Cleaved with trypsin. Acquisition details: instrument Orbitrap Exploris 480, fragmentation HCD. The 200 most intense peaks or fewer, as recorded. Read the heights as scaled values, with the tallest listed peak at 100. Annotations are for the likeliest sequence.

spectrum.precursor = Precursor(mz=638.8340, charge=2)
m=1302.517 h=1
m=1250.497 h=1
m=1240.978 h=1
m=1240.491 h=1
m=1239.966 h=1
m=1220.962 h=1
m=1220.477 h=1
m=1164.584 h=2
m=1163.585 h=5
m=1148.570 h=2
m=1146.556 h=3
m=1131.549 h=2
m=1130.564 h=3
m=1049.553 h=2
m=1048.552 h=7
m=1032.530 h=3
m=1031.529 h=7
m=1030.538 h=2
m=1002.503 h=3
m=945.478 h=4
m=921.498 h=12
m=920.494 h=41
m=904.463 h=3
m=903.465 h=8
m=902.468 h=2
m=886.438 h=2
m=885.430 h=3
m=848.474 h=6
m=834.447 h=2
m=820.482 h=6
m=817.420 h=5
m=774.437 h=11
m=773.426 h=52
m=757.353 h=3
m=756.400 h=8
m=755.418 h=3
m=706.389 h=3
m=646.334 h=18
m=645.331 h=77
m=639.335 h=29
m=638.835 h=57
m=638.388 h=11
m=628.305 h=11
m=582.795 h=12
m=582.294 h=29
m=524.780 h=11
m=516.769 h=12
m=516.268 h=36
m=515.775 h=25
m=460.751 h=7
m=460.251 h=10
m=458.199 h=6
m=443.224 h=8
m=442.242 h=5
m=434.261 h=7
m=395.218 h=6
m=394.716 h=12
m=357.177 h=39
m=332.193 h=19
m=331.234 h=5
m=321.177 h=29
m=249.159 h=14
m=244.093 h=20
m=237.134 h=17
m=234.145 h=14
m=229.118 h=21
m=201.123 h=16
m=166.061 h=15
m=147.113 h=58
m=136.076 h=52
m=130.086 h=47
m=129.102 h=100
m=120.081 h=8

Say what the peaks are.
* 120.081 = imm. F
* 129.102 = y1-H2O
* 130.086 = y1-NH3
* 147.113 = y1
* 201.123 = a2
* 229.118 = b2
* 244.093 = DQ internal
* 332.193 = y3
* 357.177 = b3
* 442.242 = y4-H2O
* 443.224 = y4-NH3
* 460.251 = y4
* 516.268 = y9-NH3++
* 516.769 = y9-NH3++ iso1
* 524.780 = y9++
* 582.294 = y10++
* 582.795 = y10++ iso1
* 628.305 = y6-NH3
* 638.835 = precursor++
* 639.335 = precursor++ iso1
* 645.331 = y6
* 646.334 = y6 iso1
* 756.400 = y7-NH3
* 773.426 = y7
* 817.420 = b7
* 903.465 = y8-NH3
* 904.463 = y8-NH3 iso1
* 920.494 = y8
* 921.498 = y8 iso1
* 945.478 = b8
* 1002.503 = b9
* 1031.529 = y9-NH3
* 1032.530 = y9-NH3 iso1
* 1048.552 = y9
* 1049.553 = y9 iso1
* 1130.564 = b10
* 1146.556 = y10-NH3
* 1163.585 = y10
* 1164.584 = y10 iso1

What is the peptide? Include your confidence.
LDQFKGQQGQK, secure

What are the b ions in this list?
b2, b3, b7, b8, b9 and b10.

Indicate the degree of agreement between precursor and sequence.
The expected m/z is 638.8359, making the error -2.9 ppm.

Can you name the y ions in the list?
y1, y3, y4, y6, y7, y8, y9 and y10.